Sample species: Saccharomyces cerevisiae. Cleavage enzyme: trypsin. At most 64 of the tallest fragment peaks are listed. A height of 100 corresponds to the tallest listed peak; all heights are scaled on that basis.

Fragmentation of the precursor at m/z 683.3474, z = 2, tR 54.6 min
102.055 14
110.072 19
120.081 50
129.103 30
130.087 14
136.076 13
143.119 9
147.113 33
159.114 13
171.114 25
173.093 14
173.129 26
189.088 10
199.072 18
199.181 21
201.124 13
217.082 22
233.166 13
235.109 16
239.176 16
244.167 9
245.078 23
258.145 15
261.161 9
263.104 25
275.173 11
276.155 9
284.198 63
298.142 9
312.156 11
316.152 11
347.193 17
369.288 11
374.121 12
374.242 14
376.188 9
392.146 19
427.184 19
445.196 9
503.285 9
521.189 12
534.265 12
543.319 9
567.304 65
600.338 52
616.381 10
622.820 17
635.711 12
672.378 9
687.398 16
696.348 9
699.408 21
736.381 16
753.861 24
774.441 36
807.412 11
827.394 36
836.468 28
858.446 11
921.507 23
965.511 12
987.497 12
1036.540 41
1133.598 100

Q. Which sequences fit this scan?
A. ESIDFSALEVQK
Posterior probability: 99%

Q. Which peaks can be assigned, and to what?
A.
  102.06 a1
  120.08 immonium F
  129.10 y1-H2O
  130.09 y1-NH3
  147.11 y1
  189.09 a2
  199.07 b2-H2O
  217.08 b2
  258.15 y2-NH3
  275.17 y2
  298.14 internal SID-H2O
  312.16 b3-H2O
  316.15 internal SID
  374.24 y3
  376.19 internal IDF
  427.18 b4-H2O
  445.20 b4
  503.29 y4
  774.44 y7
  921.51 y8
  1036.54 y9